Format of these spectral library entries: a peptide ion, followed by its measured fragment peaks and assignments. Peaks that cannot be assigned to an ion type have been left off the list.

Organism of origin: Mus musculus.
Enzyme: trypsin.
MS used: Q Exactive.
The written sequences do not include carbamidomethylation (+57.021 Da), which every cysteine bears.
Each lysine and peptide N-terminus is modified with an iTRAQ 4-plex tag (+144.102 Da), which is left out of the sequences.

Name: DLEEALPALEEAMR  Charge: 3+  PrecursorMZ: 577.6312
102.055[103] "imm(E)";
141.102[289] "internal PA-28";
145.108[137] "whole tag";
158.092[98] "y1-17";
169.097[273] "internal PA";
175.119[363] "y1";
243.134[90] "internal LE";
260.136[166] "b1";
282.181[104] "internal ALP";
289.134[76] "y2-17";
345.226[78] "a2";
353.218[62] "internal ALPA";
373.221[147] "b2";
377.196[111] "y3";
411.225[59] "internal EALP";
458.732[219] "y8^2+";
502.264[315] "b3";
506.240[256] "y4";
603.311[102] "a4";
617.271[106] "y5-18";
631.307[882] "b4";
635.282[434] "y5";
674.348[88] "a5";
702.343[999] "b5";
748.368[443] "y6";
815.430[153] "b6";
819.405[620] "y7";
916.456[969] "y8"
Certainty: confident, 99%

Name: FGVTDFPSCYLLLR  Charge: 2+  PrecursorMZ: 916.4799
120.081[169] "imm(F)";
133.043[74] "imm(C(cam))";
136.076[178] "imm(Y)";
145.108[397] "whole tag";
158.092[135] "y1-17";
175.119[787] "y1";
185.092[72] "internal PS";
227.176[70] "internal LL";
264.183[181] "a1";
271.177[106] "y2-17";
288.203[150] "y2";
292.178[336] "b1";
324.100[99] "internal CY";
327.112[187] "internal PSC-18";
345.122[208] "internal PSC";
349.200[329] "b2";
384.261[63] "y3-17";
401.286[113] "y3";
420.273[764] "a3";
437.185[125] "internal CYL";
448.268[536] "b3";
508.186[259] "internal PSCY";
514.371[76] "y4";
531.304[166] "b4-18";
549.314[123] "b4";
621.269[230] "internal PSCYL";
646.333[83] "b5-18";
664.343[869] "b5";
677.434[96] "y5";
734.354[137] "internal PSCYLL";
783.417[119] "a6";
811.412[290] "b6";
837.468[85] "y6";
924.504[85] "y7";
1021.550[623] "y8";
1150.601[66] "y9-18";
1151.594[93] "y9-17";
1168.618[999] "y9";
1283.645[165] "y10";
1384.691[238] "y11";
1540.782[177] "y13"
Certainty: confident, 99%

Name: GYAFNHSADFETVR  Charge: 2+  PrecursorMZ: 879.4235
110.071[312] "imm(H)";
112.087[81] "imm(R-17)";
120.081[114] "imm(F)";
136.076[107] "imm(Y)";
145.109[151] "whole tag";
174.135[67] "a1";
175.119[764] "y1";
201.125[75] "internal TV";
202.130[350] "b1";
225.098[116] "internal HS";
274.186[78] "y2";
337.199[369] "a2";
365.194[729] "b2";
375.235[276] "y3";
408.237[242] "a3";
436.231[995] "b3";
554.250[84] "b9^2+";
555.305[253] "a4";
583.300[279] "b4";
651.346[999] "y5";
697.343[377] "b5";
766.372[106] "y6";
837.410[169] "y7";
924.442[468] "y8";
1061.503[369] "y9";
1175.539[219] "y10";
1322.619[92] "y11"
Certainty: confident, 99%

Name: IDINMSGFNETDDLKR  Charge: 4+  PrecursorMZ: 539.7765
102.055[69] "imm(E)";
104.053[221] "imm(M)";
120.081[899] "imm(F)";
145.108[163] "whole tag";
175.119[302] "y1";
216.098[65] "internal NE-28";
244.093[79] "internal NE";
258.193[112] "b1";
262.119[52] "internal FN";
280.704[182] "y3^2+";
338.217[194] "y4^2+";
373.220[601] "b2";
395.731[62] "y5^2+";
437.250[89] "y6-18^2+";
446.254[225] "y6^2+";
458.310[79] "a3";
486.305[353] "b3";
501.771[128] "y7-18^2+";
510.776[164] "y7^2+";
559.284[155] "y8-17^2+";
560.400[190] "y3";
567.797[446] "y8^2+";
572.353[95] "a4";
600.348[999] "b4";
641.331[156] "y9^2+";
661.329[72] "y10-17^2+";
669.843[392] "y10^2+";
675.430[137] "y4";
704.349[53] "y11-18^2+";
704.849[70] "y11-17^2+";
713.358[241] "y11^2+";
731.387[119] "b5";
790.456[107] "y5";
891.503[182] "y6";
1020.544[82] "y7";
1134.589[89] "y8"
Certainty: confident, 99%

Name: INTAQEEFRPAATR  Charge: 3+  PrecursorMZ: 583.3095
101.071[76] "imm(Q)";
102.055[67] "imm(E)";
112.087[84] "imm(R-17)";
120.081[150] "imm(F)";
145.108[625] "whole tag";
158.092[128] "y1-17";
175.119[636] "y1";
188.103[75] "internal NT-28";
216.098[168] "internal NT";
230.198[219] "a1";
240.135[65] "internal PAA";
258.150[81] "y5^2+";
258.193[491] "b1";
259.140[73] "y2-17";
347.203[73] "y3";
372.236[114] "b2";
409.735[548] "y7^2+";
418.241[103] "y4";
455.274[197] "b3-18";
473.284[153] "b3";
474.256[161] "y8^2+";
498.268[109] "y5-17";
515.294[999] "y5";
526.312[92] "b4-18";
544.322[197] "b4";
602.808[69] "y10^2+";
638.326[212] "y11^2+";
654.370[160] "b5-18";
672.382[148] "b5";
688.850[219] "y12^2+";
745.872[862] "y13^2+";
1059.523[212] "b8-18";
1187.581[120] "y10-17";
1258.620[75] "y11-17"
Certainty: confident, 99%

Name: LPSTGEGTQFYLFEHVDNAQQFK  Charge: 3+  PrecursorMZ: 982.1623
110.071[409] "imm(H)";
120.081[345] "imm(F)";
136.076[473] "imm(Y)";
145.108[999] "whole tag";
230.198[359] "a1";
258.193[357] "b1";
267.108[117] "internal EH";
291.215[729] "y1";
311.138[107] "internal FY";
414.176[140] "internal FEH";
438.284[579] "y2";
489.241[158] "y7-17^2+";
548.334[111] "y3-18";
549.316[267] "y3-17";
566.340[231] "y3";
676.389[127] "y4-18";
677.373[248] "y4-17";
694.402[117] "y4";
729.391[177] "b6";
765.435[236] "y5";
786.414[154] "b7";
869.446[141] "b8-18";
879.481[363] "y6";
887.462[105] "b8";
977.479[242] "y7-17";
994.509[433] "y7";
1015.517[293] "b9";
1093.578[228] "y8";
1162.583[202] "b10";
1230.630[294] "y9";
1325.649[103] "b11"
Certainty: confident, 99%